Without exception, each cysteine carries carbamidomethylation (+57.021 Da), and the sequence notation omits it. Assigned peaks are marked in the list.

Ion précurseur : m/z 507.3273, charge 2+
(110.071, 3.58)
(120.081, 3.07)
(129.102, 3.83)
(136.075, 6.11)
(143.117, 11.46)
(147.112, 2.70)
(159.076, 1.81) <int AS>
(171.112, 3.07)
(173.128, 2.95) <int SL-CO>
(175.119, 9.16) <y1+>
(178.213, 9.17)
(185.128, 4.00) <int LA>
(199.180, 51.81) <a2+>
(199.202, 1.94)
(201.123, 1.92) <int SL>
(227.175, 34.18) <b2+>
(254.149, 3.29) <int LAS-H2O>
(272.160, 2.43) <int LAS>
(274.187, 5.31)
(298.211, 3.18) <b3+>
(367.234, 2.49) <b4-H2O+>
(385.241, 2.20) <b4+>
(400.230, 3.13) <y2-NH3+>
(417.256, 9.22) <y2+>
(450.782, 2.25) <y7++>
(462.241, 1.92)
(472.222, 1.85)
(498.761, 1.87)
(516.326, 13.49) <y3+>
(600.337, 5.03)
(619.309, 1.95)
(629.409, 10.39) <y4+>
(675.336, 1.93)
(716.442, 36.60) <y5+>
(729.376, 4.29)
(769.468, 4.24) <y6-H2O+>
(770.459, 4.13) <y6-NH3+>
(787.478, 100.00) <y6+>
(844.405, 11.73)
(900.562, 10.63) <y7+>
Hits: {"LLASLVK(gg)R": 0.99}
Modified residues: a diglycine remnant of ubiquitin on K7; Precursor error: +0.7 ppm; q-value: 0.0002; Stretches of unproven order: none

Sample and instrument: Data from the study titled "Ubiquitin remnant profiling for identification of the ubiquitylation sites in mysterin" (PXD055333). Species of origin: Homo sapiens. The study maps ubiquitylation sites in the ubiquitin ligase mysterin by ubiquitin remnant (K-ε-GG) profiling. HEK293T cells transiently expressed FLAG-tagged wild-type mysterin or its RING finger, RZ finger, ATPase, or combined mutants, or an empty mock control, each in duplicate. Experimental condition: strain: HEK293T; material: cells; genotype: mysterin RING finger and ATPase mutant (H4014N/K2426A/K2775A) overexpression; extract: K-ε-GG ubiquitin remnant peptide enrichment. Proteolytic enzyme: trypsin. Instrument used: Orbitrap Fusion Lumos. Fragmentation used: HCD.